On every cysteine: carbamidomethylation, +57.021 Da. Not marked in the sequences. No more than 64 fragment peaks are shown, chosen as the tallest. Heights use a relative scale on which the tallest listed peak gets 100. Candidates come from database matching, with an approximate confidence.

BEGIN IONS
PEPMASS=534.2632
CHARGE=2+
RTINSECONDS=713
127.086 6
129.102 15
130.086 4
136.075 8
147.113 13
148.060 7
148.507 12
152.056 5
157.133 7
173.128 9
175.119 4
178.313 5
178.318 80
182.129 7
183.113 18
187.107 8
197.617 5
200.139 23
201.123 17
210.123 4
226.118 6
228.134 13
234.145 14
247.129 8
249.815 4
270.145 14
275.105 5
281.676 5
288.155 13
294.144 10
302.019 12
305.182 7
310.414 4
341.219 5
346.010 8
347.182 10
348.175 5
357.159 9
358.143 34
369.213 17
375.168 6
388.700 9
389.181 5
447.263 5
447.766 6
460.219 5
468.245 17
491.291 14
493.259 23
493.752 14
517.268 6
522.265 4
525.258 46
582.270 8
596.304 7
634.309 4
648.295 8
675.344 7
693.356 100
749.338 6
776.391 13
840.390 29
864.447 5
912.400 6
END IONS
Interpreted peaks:
| m/z | ion |
|---|---|
| 693.356 | y6 |
| 525.258 | parent-18^2+ |
| 358.143 | b3-17 |
| 840.390 | y7 |
| 200.139 | a2 |
| 468.245 | y4 |
| 129.102 | y1-18 |
| 234.145 | y2 |
| 776.391 | y7-64 |
| 228.134 | b2 |
| 147.113 | y1 |
| 288.155 | y3-17 |
| 347.182 | y6^2+ |
| 357.159 | b3-18 |
| 136.075 | imm(Y) |
| 582.270 | b5-18 |
| 596.304 | y5 |
| 305.182 | y3 |
| 675.344 | y6-18 |
| 375.168 | b3 |
| 226.118 | internal PQ |
| 389.181 | internal PQY |
| 460.219 | internal PQYA |
| 210.123 | b2-18 |
| 130.086 | y1-17 |
Peptide: QVM[Oxidation]PQYASK
Confidence in the match: very strong
Not ruled out: none found
Chemical formula: C46H74N12O15S
Explained intensity: 51%
Backbone bonds with an ion: 7 of 8
Measured neutral mass: 1066.512 Da

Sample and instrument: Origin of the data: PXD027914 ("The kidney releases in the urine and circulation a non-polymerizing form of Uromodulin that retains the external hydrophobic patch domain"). Cleavage enzyme: trypsin. The spectra were recorded with HCD fragmentation.